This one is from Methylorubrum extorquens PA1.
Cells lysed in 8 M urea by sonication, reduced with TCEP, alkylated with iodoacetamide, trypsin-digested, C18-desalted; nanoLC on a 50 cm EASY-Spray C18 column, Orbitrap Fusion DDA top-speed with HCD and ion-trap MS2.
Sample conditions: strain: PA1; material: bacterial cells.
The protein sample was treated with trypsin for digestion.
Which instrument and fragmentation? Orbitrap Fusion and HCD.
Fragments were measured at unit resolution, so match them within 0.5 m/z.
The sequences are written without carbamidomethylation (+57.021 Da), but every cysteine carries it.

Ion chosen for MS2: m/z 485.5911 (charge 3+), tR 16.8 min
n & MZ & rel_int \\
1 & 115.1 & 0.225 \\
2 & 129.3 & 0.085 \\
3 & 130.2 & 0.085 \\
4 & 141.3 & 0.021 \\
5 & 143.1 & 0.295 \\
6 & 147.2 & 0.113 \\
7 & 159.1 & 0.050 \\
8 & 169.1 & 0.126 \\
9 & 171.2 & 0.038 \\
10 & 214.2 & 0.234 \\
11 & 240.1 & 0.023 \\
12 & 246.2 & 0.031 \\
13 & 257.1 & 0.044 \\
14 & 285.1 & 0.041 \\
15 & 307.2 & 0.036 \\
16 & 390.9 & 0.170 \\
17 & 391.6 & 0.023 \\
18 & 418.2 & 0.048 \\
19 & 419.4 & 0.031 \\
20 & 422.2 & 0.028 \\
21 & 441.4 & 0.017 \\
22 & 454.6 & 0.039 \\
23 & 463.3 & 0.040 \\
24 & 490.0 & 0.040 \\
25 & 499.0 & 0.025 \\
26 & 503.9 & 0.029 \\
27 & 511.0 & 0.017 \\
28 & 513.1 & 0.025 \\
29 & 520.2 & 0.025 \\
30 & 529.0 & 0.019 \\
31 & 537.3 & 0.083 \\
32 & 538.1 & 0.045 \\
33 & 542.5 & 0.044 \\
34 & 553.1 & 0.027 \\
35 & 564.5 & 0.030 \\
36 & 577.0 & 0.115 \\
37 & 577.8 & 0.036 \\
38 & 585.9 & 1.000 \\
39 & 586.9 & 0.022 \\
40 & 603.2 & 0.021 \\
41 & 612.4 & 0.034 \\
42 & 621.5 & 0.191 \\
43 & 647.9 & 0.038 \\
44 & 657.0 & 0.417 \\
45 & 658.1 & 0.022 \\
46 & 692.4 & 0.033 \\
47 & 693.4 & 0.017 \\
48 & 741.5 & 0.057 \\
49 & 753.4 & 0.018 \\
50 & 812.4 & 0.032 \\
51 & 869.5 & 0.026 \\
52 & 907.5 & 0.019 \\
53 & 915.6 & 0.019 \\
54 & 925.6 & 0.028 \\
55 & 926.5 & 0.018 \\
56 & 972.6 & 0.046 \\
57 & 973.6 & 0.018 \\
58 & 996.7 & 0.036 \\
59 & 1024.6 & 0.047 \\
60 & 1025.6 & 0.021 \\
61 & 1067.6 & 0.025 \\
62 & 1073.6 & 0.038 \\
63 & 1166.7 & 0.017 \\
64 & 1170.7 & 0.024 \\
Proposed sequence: AAAAPTGPERDATVK
P(correct): 99%
Lower-ranked matches: none close
Modifications: none
Formula: C61H103N19O22
Theoretical neutral mass: 1453.7525 Da
Precursor mass error: -0.7 ppm
Explained intensity: 71%
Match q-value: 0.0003
Order not fixed by the main ion series: P8-D11, A12-T13
Assigned peaks:
- a2, 115.1
- y1-H2O, 129.3
- y1-NH3, 130.2
- b2, 143.1
- y1, 147.2
- b3, 214.2
- y2, 246.2
- b4, 285.1
- y11^3, 390.9
- y4, 418.2
- y10^2, 537.3
- y11-H2O^2, 577.0
- y11^2, 585.9
- y12-H2O^2, 612.4
- y12^2, 621.5
- y13^2, 657.0
- y14^2, 692.4
- y8, 915.6
- y9, 972.6
- y9+i, 973.6
- y10, 1073.6
- y11, 1170.7